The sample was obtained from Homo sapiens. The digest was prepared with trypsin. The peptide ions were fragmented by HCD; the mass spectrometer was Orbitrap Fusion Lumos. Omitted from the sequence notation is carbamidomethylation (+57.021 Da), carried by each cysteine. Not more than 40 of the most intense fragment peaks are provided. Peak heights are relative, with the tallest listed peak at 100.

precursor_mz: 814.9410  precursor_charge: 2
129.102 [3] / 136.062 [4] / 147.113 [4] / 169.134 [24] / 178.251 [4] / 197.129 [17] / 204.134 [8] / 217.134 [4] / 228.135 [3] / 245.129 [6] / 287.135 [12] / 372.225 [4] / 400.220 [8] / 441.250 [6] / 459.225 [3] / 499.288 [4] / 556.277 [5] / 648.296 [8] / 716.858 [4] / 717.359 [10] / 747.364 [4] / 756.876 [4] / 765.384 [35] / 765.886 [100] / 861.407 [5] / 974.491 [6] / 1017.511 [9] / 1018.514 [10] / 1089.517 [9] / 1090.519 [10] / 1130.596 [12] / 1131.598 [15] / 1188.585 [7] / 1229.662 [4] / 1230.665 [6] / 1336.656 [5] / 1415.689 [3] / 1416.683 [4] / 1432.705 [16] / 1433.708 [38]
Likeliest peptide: TANLVISNWNQQIK
Chance of being right: 0.90
Modified residues: none | Elemental formula: C72H117N21O22 | Calculated monoisotopic mass: 1627.8682 Da | Bond coverage: 5 of 13 | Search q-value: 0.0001 | Organism: Homo sapiens | Observed mass: 1627.867 Da | Order not shown by the fragments: T1-N3, S7-I13
Assignments: {"y1": 147.113, "y8": 1017.511, "y9": 1130.596, "y10": 1229.662, "b3": 287.135, "b4": 400.220, "b5": 499.288, "y1-H2O": 129.102, "a4": 372.225, "y8+i": 1018.514, "y9+i": 1131.598}